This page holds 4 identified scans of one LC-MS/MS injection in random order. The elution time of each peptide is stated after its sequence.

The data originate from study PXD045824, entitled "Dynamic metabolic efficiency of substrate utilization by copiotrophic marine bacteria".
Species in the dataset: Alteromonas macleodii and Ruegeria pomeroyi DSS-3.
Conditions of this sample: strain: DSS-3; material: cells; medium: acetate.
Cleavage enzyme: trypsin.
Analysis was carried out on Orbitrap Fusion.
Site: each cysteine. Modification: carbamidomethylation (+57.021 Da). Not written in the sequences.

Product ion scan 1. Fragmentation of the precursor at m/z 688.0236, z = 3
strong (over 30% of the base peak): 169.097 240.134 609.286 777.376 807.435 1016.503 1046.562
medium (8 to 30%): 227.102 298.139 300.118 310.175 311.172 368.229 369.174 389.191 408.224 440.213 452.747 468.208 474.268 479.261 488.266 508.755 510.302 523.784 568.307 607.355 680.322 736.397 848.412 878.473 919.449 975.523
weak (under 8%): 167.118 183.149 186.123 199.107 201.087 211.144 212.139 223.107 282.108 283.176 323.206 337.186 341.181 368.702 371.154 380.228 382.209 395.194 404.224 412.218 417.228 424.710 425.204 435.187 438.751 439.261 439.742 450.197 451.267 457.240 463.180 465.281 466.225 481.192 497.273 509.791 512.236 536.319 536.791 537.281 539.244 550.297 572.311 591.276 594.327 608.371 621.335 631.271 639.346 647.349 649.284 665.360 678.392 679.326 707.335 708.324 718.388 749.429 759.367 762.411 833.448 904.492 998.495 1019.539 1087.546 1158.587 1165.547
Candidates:
* APEAAKPAAPAAPAAPAPSDYK - 99%
Ions assigned: 777.376 y(7); 169.097 b(2); 240.134 internal PAA; 609.286 y(5); 1016.503 y(10); 1046.562 b(12); 807.435 b(9); 848.412 y(8); 310.175 y(2); 488.266 b(11) 2+; 300.118 internal PSD; 298.139 b(3); 919.449 y(9); 508.755 y(10) 2+; 452.747 b(10) 2+; 736.397 b(8); 479.261 b(11)-H2O 2+; 311.172 internal AAPA; 440.213 b(5); 468.208 internal PAPSD; 369.174 b(4); 408.224 internal PAAPA; 680.322 y(6); 975.523 b(11); 523.784 b(12) 2+; 568.307 b(6); 227.102 internal PE; 389.191 y(7) 2+; 368.229 internal AAKP; 337.186 internal PAAP; 463.180 internal PSDY; 412.218 a(5); 425.204 y(3); 572.311 b(13) 2+; 404.224 b(9) 2+; 665.360 b(7); 904.492 b(10); 591.276 y(5)-H2O; 1087.546 y(11); 759.367 y(7)-H2O; 631.271 internal PAPSDY; 424.710 y(8) 2+; 368.702 b(8) 2+; 594.327 internal PEAAKP; 199.107 internal PE-CO; 341.181 a(4); 497.273 internal PEAAK; 282.108 internal PSD-H2O; 550.297 b(6)-H2O; 201.087 internal EA; 512.236 y(4); 1158.587 y(12); 371.154 internal APSD; 998.495 y(10)-H2O; 718.388 b(8)-H2O; 647.349 b(7)-H2O
RT (min): 58.3

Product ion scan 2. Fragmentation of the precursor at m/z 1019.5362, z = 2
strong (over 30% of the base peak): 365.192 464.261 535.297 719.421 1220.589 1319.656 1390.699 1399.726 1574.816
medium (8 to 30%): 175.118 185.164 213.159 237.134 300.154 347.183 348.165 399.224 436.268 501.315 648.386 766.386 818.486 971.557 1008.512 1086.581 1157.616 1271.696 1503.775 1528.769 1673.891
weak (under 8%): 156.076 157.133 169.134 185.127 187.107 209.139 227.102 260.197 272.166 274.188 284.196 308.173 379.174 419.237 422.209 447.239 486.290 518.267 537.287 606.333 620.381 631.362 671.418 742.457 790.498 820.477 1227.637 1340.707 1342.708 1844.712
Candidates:
* LNHVAIAVPDLEAASAQYR - 98%
Ions assigned: 1220.589 y(11); 365.192 b(3); 1574.816 y(15); 1390.699 y(13); 535.297 b(5); 464.261 b(4); 1319.656 y(12); 719.421 b(7); 1503.775 y(14); 1008.512 y(9); 648.386 b(6); 1673.891 y(16); 175.118 y(1); 818.486 b(8); 237.134 internal HV; 766.386 y(7); 348.165 b(3)-NH3; 347.183 b(3)-H2O; 436.268 a(4); 209.139 internal HV-CO; 518.267 b(5)-NH3; 447.239 b(4)-NH3; 631.362 b(6)-NH3; 790.498 a(8); 185.127 internal AI; 308.173 internal HVA; 157.133 internal AI-CO
Likely interfering peptide: VLADLEGANADQTAGINIVR (2+), giving 213.159 b(2); 274.188 y(2); 284.196 b(3); 399.224 b(4); 501.315 y(4); 671.418 y(6); 742.457 y(7); 971.557 y(9); 1342.708 y(13); 1399.726 y(14); 1528.769 y(15)
RT (min): 98.5

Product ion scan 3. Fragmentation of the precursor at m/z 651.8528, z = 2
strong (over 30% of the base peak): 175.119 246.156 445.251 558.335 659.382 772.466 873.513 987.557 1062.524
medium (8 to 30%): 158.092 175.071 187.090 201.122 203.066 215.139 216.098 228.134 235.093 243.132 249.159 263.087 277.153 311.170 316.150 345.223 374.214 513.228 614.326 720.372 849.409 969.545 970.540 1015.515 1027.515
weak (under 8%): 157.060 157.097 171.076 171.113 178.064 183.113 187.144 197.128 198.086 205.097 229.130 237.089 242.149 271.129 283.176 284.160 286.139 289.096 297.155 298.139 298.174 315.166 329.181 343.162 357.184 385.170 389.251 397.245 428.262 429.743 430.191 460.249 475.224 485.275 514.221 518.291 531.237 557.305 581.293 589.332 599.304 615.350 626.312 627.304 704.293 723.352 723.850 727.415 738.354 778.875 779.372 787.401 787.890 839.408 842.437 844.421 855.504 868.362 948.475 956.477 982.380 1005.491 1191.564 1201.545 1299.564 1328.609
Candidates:
* SDLNTLTLAQAR - 99%
Ions assigned: 659.382 y(6); 246.156 y(2); 772.466 y(7); 873.513 y(8); 175.119 y(1); 558.335 y(5); 987.557 y(9); 445.251 y(4); 215.139 internal TL; 203.066 b(2); 374.214 y(3); 228.134 internal LN; 311.170 internal LNT-H2O; 316.150 b(3); 216.098 internal NT; 513.228 b(5)-H2O; 969.545 y(9)-H2O; 175.071 a(2); 158.092 y(1)-NH3; 198.086 internal NT-H2O; 298.139 b(3)-H2O; 531.237 b(5); 329.181 internal LNT; 187.144 internal TL-CO; 229.130 y(2)-NH3; 855.504 y(8)-H2O; 197.128 internal TL-H2O; 343.162 internal DLN; 357.184 y(3)-NH3; 626.312 b(6)-H2O; 485.275 y(9)-H2O 2+; 430.191 b(4)
RT (min): 78.2

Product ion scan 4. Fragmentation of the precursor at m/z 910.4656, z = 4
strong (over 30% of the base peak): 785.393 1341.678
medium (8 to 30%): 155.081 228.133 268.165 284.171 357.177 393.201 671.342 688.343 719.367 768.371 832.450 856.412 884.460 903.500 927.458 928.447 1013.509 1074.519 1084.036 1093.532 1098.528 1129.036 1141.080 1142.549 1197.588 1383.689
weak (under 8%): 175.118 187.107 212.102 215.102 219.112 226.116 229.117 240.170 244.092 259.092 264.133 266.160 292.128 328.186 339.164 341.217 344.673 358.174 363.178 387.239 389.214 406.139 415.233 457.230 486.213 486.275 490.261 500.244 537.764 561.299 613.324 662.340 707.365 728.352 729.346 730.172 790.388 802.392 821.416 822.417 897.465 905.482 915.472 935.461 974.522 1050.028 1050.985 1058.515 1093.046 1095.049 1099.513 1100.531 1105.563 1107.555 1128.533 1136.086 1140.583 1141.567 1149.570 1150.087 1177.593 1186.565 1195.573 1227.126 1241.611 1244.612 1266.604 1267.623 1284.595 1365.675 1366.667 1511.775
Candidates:
* DVLELHNGGYVSVKPGTTETSIPGIFAAGDLTDHK - 99%
Ions assigned: 1341.678 y(13); 393.201 y(7) 2+; 357.177 internal PGTT; 1074.519 y(10); 719.367 y(14)-NH3 2+; 856.412 y(8); 671.342 y(13) 2+; 155.081 internal PG; 268.165 internal IPG; 927.458 y(9); 284.171 y(2); 1197.588 b(11); 1383.689 b(13); 1084.036 b(21)-H2O 2+; 1098.528 b(10); 928.447 y(18)-NH3 2+; 1141.080 b(22)-NH3 2+; 1093.046 b(21) 2+; 457.230 b(4); 1149.570 b(22) 2+; 244.092 internal AGD; 187.107 a(2); 662.340 y(13)-H2O 2+; 1366.667 b(13)-NH3; 1365.675 b(13)-H2O; 215.102 b(2); 1244.612 y(12); 1140.583 b(22)-H2O 2+; 822.417 b(7) isotope; 266.160 y(2)-H2O; 613.324 y(5); 415.233 internal PGIF; 821.416 b(7); 500.244 y(4); 229.117 internal DL; 935.461 b(9); 1511.775 b(14); 707.365 b(6); 219.112 internal FA; 728.352 y(6); 537.764 y(10) 2+; 328.186 b(3); 1266.604 b(12)-H2O
RT (min): 111.9